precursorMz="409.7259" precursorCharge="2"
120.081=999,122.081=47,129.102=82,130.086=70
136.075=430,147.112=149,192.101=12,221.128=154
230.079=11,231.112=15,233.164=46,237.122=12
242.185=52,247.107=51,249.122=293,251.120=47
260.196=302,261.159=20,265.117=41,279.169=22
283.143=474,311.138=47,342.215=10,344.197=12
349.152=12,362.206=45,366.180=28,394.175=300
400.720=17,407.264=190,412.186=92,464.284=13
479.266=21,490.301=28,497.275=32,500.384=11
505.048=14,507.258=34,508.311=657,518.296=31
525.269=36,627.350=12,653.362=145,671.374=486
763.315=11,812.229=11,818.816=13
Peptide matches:
1. (-17.03)-QAQTIFK: 0.80
2. something unlisted: 0.20
Measured neutral mass: 817.437 Da
Peak identities: 120.081 = F immonium; 129.102 = y1-H2O; 130.086 = y1-NH3; 147.112 = y1; 233.164 = int. IF-CO; 261.159 = int. IF; 283.143 = a3; 311.138 = b3; 344.197 = int. TIF-H2O; 362.206 = int. TIF; 394.175 = b4-H2O; 400.720 = precursor-H2O²⁺; 407.264 = y3; 412.186 = b4; 490.301 = y4-H2O; 497.275 = a5; 507.258 = b5-H2O; 508.311 = y4; 525.269 = b5

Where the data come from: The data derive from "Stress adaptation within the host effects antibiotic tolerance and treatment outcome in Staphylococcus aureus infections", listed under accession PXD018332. Biological source: Staphylococcus aureus. Sample details: extract: insoluble protein fraction, trypsin digest. The digestion used trypsin. Instrument of acquisition: Q Exactive.